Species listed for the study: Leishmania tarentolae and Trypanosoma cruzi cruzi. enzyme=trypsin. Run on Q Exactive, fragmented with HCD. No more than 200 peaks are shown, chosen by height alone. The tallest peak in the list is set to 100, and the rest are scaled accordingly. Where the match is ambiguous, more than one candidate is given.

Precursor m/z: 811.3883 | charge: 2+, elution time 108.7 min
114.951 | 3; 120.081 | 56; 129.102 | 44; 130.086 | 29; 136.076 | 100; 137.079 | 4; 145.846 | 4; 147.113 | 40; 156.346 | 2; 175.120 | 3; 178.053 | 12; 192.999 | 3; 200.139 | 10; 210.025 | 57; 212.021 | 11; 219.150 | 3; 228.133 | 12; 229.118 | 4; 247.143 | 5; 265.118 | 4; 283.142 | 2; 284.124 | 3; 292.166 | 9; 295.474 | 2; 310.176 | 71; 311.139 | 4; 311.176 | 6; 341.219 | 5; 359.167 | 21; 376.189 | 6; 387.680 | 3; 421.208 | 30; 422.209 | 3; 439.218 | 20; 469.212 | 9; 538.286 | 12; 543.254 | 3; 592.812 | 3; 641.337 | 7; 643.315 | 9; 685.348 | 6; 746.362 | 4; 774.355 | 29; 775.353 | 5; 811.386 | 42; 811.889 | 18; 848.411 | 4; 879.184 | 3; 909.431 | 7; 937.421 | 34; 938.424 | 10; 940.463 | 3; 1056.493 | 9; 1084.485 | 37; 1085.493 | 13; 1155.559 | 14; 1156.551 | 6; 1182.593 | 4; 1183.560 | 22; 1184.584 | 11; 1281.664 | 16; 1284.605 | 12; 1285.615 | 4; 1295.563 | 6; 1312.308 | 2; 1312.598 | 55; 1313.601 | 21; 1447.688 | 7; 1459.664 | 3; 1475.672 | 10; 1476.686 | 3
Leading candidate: RSDNVAMYFVEYK
Match confidence: very high
PTMs: none
Theoretical neutral mass: 1620.7606 Da
Mass error: +0.9 ppm
Share of listed intensity explained: 80%
Protein: 50s ribosomal protein L17, putative (LtaPh_1601600, A0A640KIQ7)
Species: Leishmania tarentolae
Order taken from the database: R1-D3, N4-A6
Peak identities: 136.076: immonium Y, 310.176: y2, 120.081: immonium F, 1312.598: b11, 129.102: y1-H2O, 811.386: precursor++, 147.113: y1, 1084.485: b9, 937.421: b8, 421.208: y3-H2O, 774.355: b7, 130.086: y1-NH3, 1183.560: b10, 1313.601: b11 13C, 359.167: b3, 439.218: y3, 811.889: precursor++ 13C, 1155.559: a10, 1085.493: b9 13C, 1284.605: a11, 538.286: y4, 1475.672: b12, 938.424: b8 13C, 643.315: b6, 1056.493: a9, 469.212: b8++, 292.166: y2-H2O, 685.348: y5, 311.176: y2 13C, 1295.563: b11-NH3, 376.189: internal FVE, 247.143: internal FV, 775.353: b7 13C, 1285.615: a11 13C, 229.118: internal VE, 311.139: internal YF, 746.362: a7, 848.411: y6, 137.079: immonium Y 13C, 1476.686: b12 13C, 219.150: internal FV-CO, 422.209: y3-H2O 13C, 387.680: b7++, 283.142: internal YF-CO